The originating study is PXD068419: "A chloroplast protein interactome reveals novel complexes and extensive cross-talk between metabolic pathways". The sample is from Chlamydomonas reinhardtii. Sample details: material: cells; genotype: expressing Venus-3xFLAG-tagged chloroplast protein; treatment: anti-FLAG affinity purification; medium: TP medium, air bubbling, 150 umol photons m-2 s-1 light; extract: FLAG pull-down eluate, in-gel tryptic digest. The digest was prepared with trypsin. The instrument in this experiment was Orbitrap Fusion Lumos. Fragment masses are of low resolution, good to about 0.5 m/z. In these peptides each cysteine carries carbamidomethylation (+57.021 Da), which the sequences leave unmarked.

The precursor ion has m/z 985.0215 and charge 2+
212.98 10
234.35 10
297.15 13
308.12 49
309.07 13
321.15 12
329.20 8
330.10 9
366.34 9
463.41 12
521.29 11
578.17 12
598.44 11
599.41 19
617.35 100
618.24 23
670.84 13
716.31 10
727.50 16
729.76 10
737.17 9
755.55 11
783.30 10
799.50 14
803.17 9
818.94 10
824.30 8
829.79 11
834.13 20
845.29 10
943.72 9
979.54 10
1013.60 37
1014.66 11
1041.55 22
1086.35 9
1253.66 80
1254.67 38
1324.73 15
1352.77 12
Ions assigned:
y7: 617.35
b12: 1253.66
b12 isotope: 1254.67
a10: 1013.60
y7 isotope: 618.24
b10: 1041.55
y7-H2O: 599.41
b6: 727.50
a13: 1324.73
b13: 1352.77
y5: 463.41
y3: 321.15
b5: 598.44
b10 2+: 521.29
y8: 716.31
y2: 234.35
First choice: AIREKEASGVPDVPGAASSK
Chance of being right: 0.90
Alternative assignments: none
Modified residues: none
Molecular formula: C83H141N25O30
Monoisotopic mass: 1968.0276 Da
Precursor error: +0.4 ppm
Matched intensity: 59%
Cleavages seen: 8 of 19
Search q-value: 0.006
Neutral mass: 1968.028 Da